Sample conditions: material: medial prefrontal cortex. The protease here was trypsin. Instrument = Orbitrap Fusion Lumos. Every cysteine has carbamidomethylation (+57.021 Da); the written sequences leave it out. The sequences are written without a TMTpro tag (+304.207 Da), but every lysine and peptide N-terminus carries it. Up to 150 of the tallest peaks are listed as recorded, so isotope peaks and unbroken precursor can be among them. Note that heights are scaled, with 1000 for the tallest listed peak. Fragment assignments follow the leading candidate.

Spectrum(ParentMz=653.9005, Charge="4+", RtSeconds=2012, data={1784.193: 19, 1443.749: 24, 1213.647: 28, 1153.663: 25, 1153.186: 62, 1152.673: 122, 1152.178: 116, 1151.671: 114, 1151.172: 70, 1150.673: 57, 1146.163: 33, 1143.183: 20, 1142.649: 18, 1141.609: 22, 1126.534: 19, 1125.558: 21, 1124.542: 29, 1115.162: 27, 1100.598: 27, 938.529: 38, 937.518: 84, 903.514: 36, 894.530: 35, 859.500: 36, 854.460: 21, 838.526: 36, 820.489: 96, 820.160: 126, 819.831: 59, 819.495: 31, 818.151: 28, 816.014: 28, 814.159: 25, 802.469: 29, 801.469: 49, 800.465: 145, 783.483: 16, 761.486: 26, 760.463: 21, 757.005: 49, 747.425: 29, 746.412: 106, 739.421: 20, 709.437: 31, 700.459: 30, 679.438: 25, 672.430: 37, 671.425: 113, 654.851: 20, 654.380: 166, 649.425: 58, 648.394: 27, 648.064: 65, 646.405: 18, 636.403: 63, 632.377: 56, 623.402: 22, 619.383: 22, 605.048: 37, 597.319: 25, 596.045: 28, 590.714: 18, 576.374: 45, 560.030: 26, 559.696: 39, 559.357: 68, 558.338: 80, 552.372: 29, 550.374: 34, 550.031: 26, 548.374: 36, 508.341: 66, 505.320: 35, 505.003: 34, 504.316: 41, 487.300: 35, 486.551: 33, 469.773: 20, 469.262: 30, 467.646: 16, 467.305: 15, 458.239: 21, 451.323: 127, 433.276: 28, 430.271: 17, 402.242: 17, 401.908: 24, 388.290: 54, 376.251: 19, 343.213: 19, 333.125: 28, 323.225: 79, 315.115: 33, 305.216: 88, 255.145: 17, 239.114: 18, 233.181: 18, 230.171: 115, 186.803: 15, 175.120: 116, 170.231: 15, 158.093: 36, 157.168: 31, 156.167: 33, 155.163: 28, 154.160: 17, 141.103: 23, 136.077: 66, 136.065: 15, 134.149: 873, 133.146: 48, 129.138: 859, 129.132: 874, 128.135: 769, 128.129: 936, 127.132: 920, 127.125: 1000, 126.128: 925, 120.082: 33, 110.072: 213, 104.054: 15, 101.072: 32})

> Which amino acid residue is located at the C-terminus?
R (arginine).

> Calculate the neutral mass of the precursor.
It comes to 2611.573 Da, via (m/z − 1.00728) × 4.

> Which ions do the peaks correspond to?
y1 at 175.120; y4 at 487.300; y5 at 558.338; y6 at 671.425; y7 at 800.465; y8 at 937.518; y8^2+ at 469.262; y9 at 1100.598; y10 at 1213.647; y12 at 1443.749; y13^4+ at 469.773; b4^2+ at 700.459; b4^3+ at 467.305; b5^2+ at 757.005; b5^3+ at 505.003; b6^2+ at 838.526; b6^3+ at 559.357; b7^3+ at 605.048; b8^3+ at 648.064; b10^3+ at 709.437; y1-NH3 at 158.093; imm Q at 101.072; imm H at 110.072; imm Y at 136.077; cleaved tag at 305.216; tag reporter at 126.128; tag reporter at 127.125; tag reporter at 127.132; tag reporter at 128.129; tag reporter at 128.135; tag reporter at 129.132; tag reporter at 129.138; tag reporter at 133.146; tag reporter at 134.149; b6^3+ isotope at 559.696; b6^3+ 2nd isotope at 560.030; b8^3+ isotope at 648.394; y6 isotope at 672.430; y7 isotope at 801.469; y7 2nd isotope at 802.469; y8 isotope at 938.529

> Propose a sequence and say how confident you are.
KKTELYHELALQAR (firm)